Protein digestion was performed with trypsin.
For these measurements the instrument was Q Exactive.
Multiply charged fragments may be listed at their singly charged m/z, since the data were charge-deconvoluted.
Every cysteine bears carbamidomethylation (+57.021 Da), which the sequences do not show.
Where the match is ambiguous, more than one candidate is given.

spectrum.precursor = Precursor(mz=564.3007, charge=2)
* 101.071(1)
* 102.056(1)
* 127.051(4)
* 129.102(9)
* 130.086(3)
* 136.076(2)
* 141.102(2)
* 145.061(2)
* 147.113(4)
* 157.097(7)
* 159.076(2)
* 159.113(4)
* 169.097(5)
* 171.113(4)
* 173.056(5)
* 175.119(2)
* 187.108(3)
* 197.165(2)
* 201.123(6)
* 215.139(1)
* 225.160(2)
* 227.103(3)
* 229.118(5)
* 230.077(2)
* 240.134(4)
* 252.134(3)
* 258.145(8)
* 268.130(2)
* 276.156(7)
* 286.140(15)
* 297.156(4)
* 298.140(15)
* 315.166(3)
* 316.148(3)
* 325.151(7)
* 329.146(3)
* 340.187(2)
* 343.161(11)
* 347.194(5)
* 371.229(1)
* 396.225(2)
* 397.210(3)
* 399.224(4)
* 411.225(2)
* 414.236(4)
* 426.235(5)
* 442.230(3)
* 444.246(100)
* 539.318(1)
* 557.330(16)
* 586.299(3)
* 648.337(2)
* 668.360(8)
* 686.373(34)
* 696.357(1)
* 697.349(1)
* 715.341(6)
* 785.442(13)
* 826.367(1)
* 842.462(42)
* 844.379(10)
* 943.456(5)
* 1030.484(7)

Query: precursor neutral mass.
(m/z − 1.00728) × 2 = 1126.587 Da.

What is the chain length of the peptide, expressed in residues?
Number of residues: 11.

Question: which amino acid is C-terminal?
It is lysine (K).

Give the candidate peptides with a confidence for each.
GDLGVEIPAEK
Estimated confidence: 99%

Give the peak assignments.
y(1)	147.113
y(2)	276.156
y(3)	347.194
y(4)	444.246
y(5)	557.330
y(6)	686.373
y(7)	785.442
y(8)	842.462
b(2)	173.056
b(3)	286.140
b(4)	343.161
b(5)	442.230
y(1)-H2O	129.102
y(1)-NH3	130.086
y(4)-H2O	426.235
y(5)-H2O	539.318
y(6)-H2O	668.360
b(3)-H2O	268.130
b(4)-H2O	325.151
a(2)	145.061
a(3)	258.145
a(4)	315.166
a(5)	414.236
internal PA-CO	141.102
internal GV	157.097
internal PA	169.097
internal LG	171.113
internal DL-CO	201.123
internal DL	229.118
internal PAE	298.140
internal EIP	340.187
internal LGVE	399.224
internal EIPA	411.225
imm(E)	102.056

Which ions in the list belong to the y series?
y1, y2, y3, y4, y5, y6, y7 and y8.

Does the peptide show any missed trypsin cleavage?
It has none.

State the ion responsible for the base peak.
The signal at m/z 444.246 corresponds to y(4), namely the last 4 residues (PAEK), charge 1+.